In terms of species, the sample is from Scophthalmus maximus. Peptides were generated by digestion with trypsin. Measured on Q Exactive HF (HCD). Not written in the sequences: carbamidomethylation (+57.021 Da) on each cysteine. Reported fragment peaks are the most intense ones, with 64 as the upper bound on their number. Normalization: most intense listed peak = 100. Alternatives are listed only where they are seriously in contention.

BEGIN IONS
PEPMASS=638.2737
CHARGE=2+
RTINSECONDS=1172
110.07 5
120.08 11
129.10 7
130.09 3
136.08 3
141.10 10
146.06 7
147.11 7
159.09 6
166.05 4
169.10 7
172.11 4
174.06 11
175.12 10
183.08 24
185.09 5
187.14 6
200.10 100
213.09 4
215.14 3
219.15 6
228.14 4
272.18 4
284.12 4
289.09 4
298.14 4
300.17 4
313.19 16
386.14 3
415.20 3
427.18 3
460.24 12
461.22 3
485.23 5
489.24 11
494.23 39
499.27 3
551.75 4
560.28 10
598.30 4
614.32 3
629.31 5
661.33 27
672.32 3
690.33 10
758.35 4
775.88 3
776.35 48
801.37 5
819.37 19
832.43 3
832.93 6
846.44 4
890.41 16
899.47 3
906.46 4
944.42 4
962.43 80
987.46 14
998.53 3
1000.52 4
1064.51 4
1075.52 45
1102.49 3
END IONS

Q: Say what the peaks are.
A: y1 147.11, y4 460.24, y6 690.33, y7 819.37, y8 890.41, y9 987.46, y9 2+ 494.23, y10 1102.49, y10 2+ 551.75, b1 174.06, b2 289.09, b3 386.14, y1-H2O 129.10, y1-NH3 130.09, y6-H2O 672.32, y7-H2O 801.37, y9-H2O 2+ 485.23, a1 146.06, int DPA 284.12, int PAE 298.14, int PAEE 427.18

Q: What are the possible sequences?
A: [+42.0106]-MDPAEETPSEK
Probability: 99%
Other contenders: -

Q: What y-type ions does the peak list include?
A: y1, y4, y6, y7, y8, y9 and y10.

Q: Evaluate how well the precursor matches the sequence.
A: With a calculated m/z of 638.2741, the error comes to -0.6 ppm.